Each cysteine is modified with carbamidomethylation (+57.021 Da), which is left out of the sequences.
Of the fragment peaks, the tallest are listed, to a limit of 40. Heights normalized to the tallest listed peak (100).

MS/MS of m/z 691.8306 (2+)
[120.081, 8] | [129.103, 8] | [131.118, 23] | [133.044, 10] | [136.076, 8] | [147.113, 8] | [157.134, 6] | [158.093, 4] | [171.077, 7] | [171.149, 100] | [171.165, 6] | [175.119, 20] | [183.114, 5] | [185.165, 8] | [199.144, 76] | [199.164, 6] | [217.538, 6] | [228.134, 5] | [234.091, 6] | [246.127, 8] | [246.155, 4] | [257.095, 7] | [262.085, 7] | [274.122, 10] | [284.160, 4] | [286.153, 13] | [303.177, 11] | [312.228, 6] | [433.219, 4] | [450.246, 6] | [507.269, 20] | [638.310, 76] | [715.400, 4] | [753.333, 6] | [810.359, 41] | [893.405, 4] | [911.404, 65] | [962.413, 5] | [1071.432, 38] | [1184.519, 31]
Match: VVLCTGDMGFGAR
Certainty: 99%
Not ruled out: none
Monoisotopic mass: 1381.6482 Da; Mass error: -1.2 ppm; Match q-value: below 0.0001; Source protein: Serine--tRNA ligase (serS, B4EV93); Location: 325-337; Measured neutral mass: 1381.647 Da; Order not shown by the fragments: none
Assigned peaks: imm. F at 120.081, imm. C(cam) at 133.044, y1-NH3+ at 158.093, a2+ at 171.149, y1+ at 175.119, b2+ at 199.144, int. CT-CO at 234.091, int. LC-CO at 246.127, y2+ at 246.155, int. CT at 262.085, int. LC at 274.122, y3-NH3+ at 286.153, y3+ at 303.177, b3+ at 312.228, y4-NH3+ at 433.219, y4+ at 450.246, y5+ at 507.269, y6+ at 638.310, y7+ at 753.333, y8+ at 810.359, y9-H2O+ at 893.405, y9+ at 911.404, y10+ at 1071.432, y11+ at 1184.519

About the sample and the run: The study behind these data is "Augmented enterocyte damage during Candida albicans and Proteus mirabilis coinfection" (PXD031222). Organisms in this study: Candida albicans and Proteus mirabilis HI4320. Experimental condition: strain: HI4320; medium: KBM cell culture medium; treatment: none (unconditioned medium); time: 5 h. Proteolytic enzyme: trypsin. The data come from Q Exactive HF.